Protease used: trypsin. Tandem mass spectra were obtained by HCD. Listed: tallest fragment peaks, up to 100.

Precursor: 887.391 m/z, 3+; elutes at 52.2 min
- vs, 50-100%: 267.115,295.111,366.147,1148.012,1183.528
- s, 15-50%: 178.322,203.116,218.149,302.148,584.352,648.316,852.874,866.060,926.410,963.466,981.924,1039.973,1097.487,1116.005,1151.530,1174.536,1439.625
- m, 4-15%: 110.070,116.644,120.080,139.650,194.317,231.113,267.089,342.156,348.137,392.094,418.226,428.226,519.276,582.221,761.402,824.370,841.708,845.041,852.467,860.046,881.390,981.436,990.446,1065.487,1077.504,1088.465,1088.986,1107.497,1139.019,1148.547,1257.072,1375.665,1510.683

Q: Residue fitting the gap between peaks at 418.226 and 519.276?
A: Gap: 101.050 | Match: threonine (T) | Residue mass: 101.048

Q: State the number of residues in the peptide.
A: It contains 25 residues.

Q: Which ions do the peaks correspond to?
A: 218.149 = y(2) +AK; 418.226 = y(4) +AE; 519.276 = y(5) +T; 648.316 = y(6) +E; 761.402 = y(7) +L; 963.466 = y(9) +SD; 1077.504 = y(10) +N; 1148.547 = y(11) +A; 1439.625 = y(14) +GSM[+15.9949]; 824.370 = y(16)++ +HA; 852.874 = y(17)++ +G; 926.410 = y(18)++ +F; 990.446 = y(19)++ +Q; 1039.973 = y(20)++ +V; 1097.487 = y(21)++ +D; 1148.012 = y(22)++ +T; 1183.528 = y(23)++ +A; 1257.072 = y(24)++ +F; 295.111 = b(2) +M[+15.9949]F; 366.147 = b(3) +A; 582.221 = b(5) +TD; 981.436 = y(19)-H2O++; 981.924 = y(19)-NH3++; 1065.487 = y(21)-CH4SO++; 1116.005 = y(22)-CH4SO++; 1151.530 = y(23)-CH4SO++; 1174.536 = y(23)-H2O++; 231.113 = b(2)-CH4SO; 302.148 = b(3)-CH4SO; 348.137 = b(3)-H2O; 267.115 = a(2); 866.060 = precursor-CH4SO+++; 881.390 = precursor-H2O+++; 342.156 = internal FGH; 110.070 = Imm-H; 120.080 = Imm-F

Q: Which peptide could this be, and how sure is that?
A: M[+15.9949]FATDVQFGHAGSM[+15.9949]ANSDLETAEAK
P(correct): 99%